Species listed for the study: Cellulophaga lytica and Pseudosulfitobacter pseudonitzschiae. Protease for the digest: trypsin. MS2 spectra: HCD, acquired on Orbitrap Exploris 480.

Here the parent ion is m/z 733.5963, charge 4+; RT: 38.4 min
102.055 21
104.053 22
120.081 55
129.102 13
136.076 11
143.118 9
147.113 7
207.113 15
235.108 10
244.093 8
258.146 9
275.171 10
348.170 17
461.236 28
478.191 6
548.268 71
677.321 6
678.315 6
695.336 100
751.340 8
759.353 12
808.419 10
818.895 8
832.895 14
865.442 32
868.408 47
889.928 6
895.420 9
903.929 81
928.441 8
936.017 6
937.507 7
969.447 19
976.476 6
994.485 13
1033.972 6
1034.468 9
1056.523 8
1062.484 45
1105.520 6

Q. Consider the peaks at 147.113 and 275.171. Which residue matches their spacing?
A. Gap: 128.058 | Match: glutamine (Q) | Residue mass: 128.059

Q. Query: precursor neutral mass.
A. In daltons, 2930.356, from (m/z − 1.00728) × 4.

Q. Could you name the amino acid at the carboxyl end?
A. Lysine, symbol K.

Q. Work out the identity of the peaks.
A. 102.06 immonium E | 104.05 immonium M | 120.08 immonium F | 129.10 y1-H2O | 136.08 immonium Y | 147.11 y1 | 207.11 a2 | 235.11 b2 | 244.09 int(NE) | 258.15 y2-NH3 | 275.17 y2 | 348.17 y6^2 | 461.24 y4 | 478.19 b4 | 548.27 y5 | 677.32 y6-H2O | 678.32 y6-NH3 | 695.34 y6 | 759.35 b13^2 | 808.42 y7 | 832.90 b14^2 | 865.44 y8 | 868.41 b15^2 | 895.42 b16-NH3^2 | 903.93 b16^2 | 969.45 b17^2 | 976.48 b9 | 994.49 y9 | 1033.97 b18^2 | 1034.47 b18^2 iso1 | 1062.48 b19^2 | 1105.52 b10-H2O

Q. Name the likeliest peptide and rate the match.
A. AYNETTAKPFHQEFAAMEGLFSGEQK
Probability correct: 99%

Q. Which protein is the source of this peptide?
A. Amidohydrolase 3 (Celly_0273, F0RH70, Cellulophaga lytica), residues 218 to 243.

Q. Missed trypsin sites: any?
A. Zero missed sites.